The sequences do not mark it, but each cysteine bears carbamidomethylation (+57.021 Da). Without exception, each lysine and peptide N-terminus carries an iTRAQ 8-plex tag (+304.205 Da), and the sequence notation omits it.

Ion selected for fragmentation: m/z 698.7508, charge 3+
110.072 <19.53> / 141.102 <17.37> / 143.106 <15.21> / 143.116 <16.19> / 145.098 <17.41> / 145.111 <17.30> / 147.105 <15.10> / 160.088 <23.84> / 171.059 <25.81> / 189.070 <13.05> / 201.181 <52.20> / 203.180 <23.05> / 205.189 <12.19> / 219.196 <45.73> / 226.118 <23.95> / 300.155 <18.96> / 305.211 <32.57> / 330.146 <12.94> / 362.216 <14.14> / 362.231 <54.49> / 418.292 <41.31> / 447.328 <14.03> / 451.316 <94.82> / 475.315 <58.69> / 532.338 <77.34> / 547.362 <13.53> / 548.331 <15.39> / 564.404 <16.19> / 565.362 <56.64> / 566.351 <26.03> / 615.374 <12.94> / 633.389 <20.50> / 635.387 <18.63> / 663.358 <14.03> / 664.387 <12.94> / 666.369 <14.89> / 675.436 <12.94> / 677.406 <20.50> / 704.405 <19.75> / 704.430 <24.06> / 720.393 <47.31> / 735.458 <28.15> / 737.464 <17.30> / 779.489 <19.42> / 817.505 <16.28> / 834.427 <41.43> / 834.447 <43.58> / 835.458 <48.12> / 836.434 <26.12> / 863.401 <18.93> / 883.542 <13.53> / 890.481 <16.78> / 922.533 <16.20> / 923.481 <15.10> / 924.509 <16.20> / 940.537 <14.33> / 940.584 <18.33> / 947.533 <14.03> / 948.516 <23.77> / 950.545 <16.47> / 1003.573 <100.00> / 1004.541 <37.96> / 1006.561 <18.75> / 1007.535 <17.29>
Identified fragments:
y1 +K	451.316
y2 +L	564.404
y4 +SQ	779.489
b1 +I	418.292
b3 +QS	633.389
b4 +A	704.430
b5 +L	817.505
b7 +AD	1003.573
y3-NH3	675.436
b3-H2O	615.374
internal-LAD	300.155
intact tag	305.211
Interpretation: IQSALADIAQSQLK, probability 0.99
Mass error: -0.0 ppm
Share of listed intensity explained: 24%
Bonds covered: 8 of 13
Protein match: Mediator of RNA polymerase II transcription subunit 21 (Med21, Q9CQ39)
Taxon: Mus musculus
Residues whose order the peaks leave open: Q2-S3, A6-D7, I8-Q10, S11-Q12

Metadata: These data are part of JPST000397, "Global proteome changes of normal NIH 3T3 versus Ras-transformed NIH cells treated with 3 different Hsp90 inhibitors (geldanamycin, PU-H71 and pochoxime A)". This one is from Mus musculus. Recorded for this sample: material: cultured fibroblast cells; time: 24 h treatment; medium: DMEM with 10% fetal bovine serum; mixed in run: normal NIH-3T3 and Ras-transformed NIH-3T3 cells treated with vehicle (DMSO), geldanamycin, PU-H71 or pochoxime A. The enzyme used for digestion was trypsin. Mass spectrometer used: TripleTOF 5600.